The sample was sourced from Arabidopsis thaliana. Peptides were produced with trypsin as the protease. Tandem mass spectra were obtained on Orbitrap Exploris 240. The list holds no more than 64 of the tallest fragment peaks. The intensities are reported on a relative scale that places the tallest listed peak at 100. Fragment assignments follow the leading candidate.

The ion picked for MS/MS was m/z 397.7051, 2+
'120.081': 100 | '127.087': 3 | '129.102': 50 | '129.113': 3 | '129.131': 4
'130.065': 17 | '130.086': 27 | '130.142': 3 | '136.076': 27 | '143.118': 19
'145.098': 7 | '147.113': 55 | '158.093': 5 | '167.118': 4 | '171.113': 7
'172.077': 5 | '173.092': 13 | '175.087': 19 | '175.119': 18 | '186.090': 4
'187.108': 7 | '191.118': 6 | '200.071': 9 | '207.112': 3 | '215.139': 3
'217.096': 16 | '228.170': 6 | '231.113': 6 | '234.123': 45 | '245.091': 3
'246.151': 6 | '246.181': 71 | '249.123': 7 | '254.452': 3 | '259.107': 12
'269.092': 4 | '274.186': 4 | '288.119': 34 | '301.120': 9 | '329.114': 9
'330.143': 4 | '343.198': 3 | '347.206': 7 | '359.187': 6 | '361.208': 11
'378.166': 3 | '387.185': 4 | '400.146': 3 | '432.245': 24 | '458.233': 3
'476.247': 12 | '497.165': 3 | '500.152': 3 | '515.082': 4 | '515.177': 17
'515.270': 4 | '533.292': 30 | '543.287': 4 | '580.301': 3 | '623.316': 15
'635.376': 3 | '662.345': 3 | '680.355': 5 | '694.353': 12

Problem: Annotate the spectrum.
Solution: y1 (147.113); y2 (246.181); y3 (361.208); y4 (432.245); y5 (533.292); y6 (680.355); y1-H2O (129.102); y1-NH3 (130.086); y2-H2O (228.170); y3-H2O (343.198); y6-H2O (662.345); b2-NH3 (245.091); a2 (234.123); int TA-CO (145.098); int TA (173.092); int FT-H2O (231.113); int FT (249.123); int TAD (288.119); int TADV (387.185); imm F (120.081)

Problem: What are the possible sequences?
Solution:
* NFTADVK (almost certain, 99%)

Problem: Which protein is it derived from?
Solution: Mitochondrial outer membrane protein porin 3 (VDAC3, Q9SMX3), residues 64 to 70; it is shared, with other genes numbering 3.

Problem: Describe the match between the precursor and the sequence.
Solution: The calculated m/z equals 397.7058; accordingly, the error equals -1.7 ppm.

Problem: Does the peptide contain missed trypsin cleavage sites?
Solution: No missed cleavages.

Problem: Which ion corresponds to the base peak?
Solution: The peak at m/z 120.081 is imm F: the immonium ion of phenylalanine.